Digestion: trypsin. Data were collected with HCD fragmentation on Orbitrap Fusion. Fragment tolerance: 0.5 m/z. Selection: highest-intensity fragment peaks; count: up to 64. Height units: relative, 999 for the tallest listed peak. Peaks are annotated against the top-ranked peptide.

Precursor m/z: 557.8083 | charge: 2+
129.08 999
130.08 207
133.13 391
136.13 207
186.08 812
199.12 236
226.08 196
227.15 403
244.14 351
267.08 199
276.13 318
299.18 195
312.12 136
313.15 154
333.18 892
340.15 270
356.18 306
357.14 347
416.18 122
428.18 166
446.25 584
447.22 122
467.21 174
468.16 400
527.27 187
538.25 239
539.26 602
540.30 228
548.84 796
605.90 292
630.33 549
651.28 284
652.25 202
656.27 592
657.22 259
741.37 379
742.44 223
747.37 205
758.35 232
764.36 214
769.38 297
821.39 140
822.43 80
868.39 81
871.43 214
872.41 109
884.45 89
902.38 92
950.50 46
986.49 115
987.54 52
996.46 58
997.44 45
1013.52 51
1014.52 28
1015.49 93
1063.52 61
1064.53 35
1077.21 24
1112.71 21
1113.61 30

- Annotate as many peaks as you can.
  - y2, 276.13
- y3, 333.18
- y4, 446.25
- y6, 630.33
- y7, 758.35
- y8, 871.43
- y9, 986.49
- b2, 244.14
- b3, 357.14
- y7-NH3, 741.37
- b2-H2O, 226.08
- b3-NH3, 340.15
- b4-H2O, 467.21
- b4-NH3, 468.16
- b5-H2O, 538.25
- b5-NH3, 539.26
- b6-H2O, 651.28
- b7-H2O, 764.36
- b8-H2O, 821.39
- b9-NH3, 950.50
- p-H2O 2+, 548.84
- y4 isotope, 447.22
- b5-NH3 isotope, 540.30
- y7-NH3 isotope, 742.44
- y8 isotope, 872.41
- y9 isotope, 987.54

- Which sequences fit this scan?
    QDLQALLGKE (near certain, 99%)